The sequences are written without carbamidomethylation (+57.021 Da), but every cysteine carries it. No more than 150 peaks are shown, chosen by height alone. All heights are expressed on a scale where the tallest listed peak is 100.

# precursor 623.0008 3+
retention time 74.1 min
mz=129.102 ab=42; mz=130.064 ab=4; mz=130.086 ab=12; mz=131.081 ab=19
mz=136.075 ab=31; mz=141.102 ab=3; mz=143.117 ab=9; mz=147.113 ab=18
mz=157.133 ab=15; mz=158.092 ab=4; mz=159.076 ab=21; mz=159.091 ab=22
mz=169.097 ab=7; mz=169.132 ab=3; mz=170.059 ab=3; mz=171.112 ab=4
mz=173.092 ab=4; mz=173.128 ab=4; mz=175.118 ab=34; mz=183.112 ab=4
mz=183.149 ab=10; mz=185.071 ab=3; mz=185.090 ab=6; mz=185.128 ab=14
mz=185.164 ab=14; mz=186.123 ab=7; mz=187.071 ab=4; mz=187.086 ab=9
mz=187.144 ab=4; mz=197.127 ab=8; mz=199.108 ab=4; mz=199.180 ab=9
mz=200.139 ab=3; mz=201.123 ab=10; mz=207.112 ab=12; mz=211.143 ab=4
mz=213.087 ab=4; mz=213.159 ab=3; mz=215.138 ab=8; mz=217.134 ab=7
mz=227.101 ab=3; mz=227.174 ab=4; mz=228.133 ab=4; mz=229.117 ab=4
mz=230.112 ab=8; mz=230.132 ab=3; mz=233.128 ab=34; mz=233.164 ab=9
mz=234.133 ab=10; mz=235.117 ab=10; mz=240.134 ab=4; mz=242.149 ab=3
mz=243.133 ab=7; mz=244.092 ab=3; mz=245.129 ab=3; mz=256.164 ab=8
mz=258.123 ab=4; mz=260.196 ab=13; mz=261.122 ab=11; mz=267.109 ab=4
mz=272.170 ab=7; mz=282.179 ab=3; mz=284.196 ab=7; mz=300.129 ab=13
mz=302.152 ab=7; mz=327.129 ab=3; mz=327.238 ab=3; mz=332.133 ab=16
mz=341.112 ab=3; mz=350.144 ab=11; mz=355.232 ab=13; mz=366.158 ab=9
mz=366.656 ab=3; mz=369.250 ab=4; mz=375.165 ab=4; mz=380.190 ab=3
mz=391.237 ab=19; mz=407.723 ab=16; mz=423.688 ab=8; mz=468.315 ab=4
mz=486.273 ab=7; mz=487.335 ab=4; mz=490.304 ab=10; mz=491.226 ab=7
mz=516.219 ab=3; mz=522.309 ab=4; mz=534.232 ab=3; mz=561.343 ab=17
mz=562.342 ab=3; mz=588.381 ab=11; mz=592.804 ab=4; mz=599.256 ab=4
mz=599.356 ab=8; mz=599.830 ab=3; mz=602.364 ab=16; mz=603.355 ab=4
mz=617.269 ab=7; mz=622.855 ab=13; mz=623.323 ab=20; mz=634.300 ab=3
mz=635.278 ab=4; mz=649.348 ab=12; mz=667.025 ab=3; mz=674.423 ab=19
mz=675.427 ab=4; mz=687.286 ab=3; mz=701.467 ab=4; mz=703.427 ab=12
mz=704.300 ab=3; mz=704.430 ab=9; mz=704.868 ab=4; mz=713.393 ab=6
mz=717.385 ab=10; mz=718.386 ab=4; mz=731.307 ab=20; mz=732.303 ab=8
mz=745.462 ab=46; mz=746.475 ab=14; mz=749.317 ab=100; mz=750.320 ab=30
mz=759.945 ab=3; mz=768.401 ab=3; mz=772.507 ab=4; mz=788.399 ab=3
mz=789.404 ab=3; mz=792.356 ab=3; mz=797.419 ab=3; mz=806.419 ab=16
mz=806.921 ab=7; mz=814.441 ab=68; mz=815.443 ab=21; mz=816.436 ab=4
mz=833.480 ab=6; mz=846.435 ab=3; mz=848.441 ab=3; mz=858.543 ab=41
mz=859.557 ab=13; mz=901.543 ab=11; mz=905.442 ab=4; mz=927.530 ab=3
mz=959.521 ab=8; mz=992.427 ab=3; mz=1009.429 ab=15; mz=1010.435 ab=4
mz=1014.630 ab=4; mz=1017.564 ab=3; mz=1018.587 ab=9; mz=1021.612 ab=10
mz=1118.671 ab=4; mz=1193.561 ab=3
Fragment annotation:
mz,ion
129.10,y1-H2O
130.09,y1-NH3
136.08,immonium Y
147.11,y1
235.12,b2
256.16,AIA internal
260.20,y2
284.20,IAV internal
302.15,AVM internal
332.13,b3-H2O
350.14,b3
355.23,AIAV internal
366.16,b7-H2O^2
366.66,b7-H2O^2 M+1
369.25,LAIA internal
375.17,b7^2
391.24,y3
423.69,b8^2
490.30,y4
516.22,b5-H2O
534.23,b5
561.34,y5
562.34,y5 M+1
617.27,b6-H2O
635.28,b6
674.42,y6
675.43,y6 M+1
731.31,b7-H2O
745.46,y7
749.32,b7
750.32,b7 M+1
858.54,y8
1009.43,b9
1010.44,b9 M+1
1021.61,y9
1118.67,y10
1193.56,b11
Peptide: HPDPSTNPYLAIAVMLK
Confidence: fairly high
PTMs: none | Chemical formula: C85H135N21O24S | Calculated mass: 1865.9710 Da | Matched intensity: 40% | Bond coverage: 14 of 16 | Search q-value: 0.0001 | Order taken from the database: H1-P2, P4-S5

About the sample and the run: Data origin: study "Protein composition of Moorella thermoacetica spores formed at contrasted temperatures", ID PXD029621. Sample species: Moorella thermoacetica ATCC 39073. Proteolysis was carried out with trypsin. Mass spectrometer: Exactive Plus. Fragmentation method: HCD.